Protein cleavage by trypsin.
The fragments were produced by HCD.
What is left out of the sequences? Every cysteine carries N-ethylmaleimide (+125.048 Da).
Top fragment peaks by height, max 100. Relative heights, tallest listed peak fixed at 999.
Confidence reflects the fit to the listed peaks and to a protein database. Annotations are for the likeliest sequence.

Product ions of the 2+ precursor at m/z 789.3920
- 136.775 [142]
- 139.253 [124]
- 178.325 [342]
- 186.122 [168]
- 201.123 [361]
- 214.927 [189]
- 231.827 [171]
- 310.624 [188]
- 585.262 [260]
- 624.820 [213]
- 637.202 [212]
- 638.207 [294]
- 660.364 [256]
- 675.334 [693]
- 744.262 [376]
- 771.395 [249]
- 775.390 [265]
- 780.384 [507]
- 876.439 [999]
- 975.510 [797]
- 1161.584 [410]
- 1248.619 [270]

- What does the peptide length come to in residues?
  Residue count: 13.

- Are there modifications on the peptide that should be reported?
  No, there is none to report.

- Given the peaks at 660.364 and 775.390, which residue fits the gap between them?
  Measured gap 115.026 versus residue mass 115.027: a match to aspartate (D).

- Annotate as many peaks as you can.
  a2+ 201.123, b5-H2O+ 585.262, y5+ 660.364, y11++ 675.334, y6+ 775.390, precursor-H2O++ 780.384, y7+ 876.439, y8+ 975.510, y9+ 1161.584, y10+ 1248.619

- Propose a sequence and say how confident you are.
  EVTSWVTDEEVRK
Match confidence: near certain, 99%

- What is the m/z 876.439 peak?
  The peak at m/z 876.439 is assigned to y7+, which represents the last 7 residues (TDEEVRK), charge 1+.

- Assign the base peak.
  Peak m/z 876.439 -> y7+: the last 7 residues (TDEEVRK), charge 1+.

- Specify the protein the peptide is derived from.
  Putative cytoplasm protein (AAT19DRAFT_15732, A0A2T0A4N2, Rhodotorula toruloides), residues 813 to 825 (shared; other genes: 1).

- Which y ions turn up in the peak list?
  y5, y6, y7, y8, y9, y10 and y11.